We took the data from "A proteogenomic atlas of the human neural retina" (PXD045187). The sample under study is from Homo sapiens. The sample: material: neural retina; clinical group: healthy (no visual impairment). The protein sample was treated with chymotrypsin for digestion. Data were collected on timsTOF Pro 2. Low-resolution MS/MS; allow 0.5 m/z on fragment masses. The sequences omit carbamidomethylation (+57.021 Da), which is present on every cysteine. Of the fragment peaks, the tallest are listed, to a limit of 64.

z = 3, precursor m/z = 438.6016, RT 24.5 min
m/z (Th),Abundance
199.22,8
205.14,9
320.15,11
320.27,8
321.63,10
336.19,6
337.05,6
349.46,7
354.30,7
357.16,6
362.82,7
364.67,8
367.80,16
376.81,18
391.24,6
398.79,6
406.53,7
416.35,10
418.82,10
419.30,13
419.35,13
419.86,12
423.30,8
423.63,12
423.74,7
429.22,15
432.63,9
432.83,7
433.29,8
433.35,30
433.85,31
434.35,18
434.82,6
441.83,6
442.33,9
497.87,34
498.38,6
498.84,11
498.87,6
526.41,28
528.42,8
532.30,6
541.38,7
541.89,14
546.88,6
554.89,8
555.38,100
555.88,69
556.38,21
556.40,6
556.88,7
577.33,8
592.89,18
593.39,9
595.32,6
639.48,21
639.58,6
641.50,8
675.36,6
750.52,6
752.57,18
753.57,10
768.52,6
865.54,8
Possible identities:
#1 RLKKILIEDW, 0.99
Chemical formula: C62H104N16O15
Calculated monoisotopic mass: 1312.7867 Da
Precursor mass error: -2.8 ppm
Matched intensity: 37%
Backbone bonds with an ion: 6 of 9
Protein: Glucosidase 2 subunit beta (PRKCSH, P14314)
Stretches of unproven order: R1-K4
Peak assignments: 205.14 (y_1+), 320.15 (y_2+), 675.36 (y_5+), 526.41 (b_4+), 639.48 (b_5+), 752.57 (b_6+), 376.81 (b_6++), 865.54 (b_7+), 433.35 (b_7++), 497.87 (b_8++), 555.38 (b_9++), 367.80 (b_6-H2O++), 753.57 (b_6+ M+1)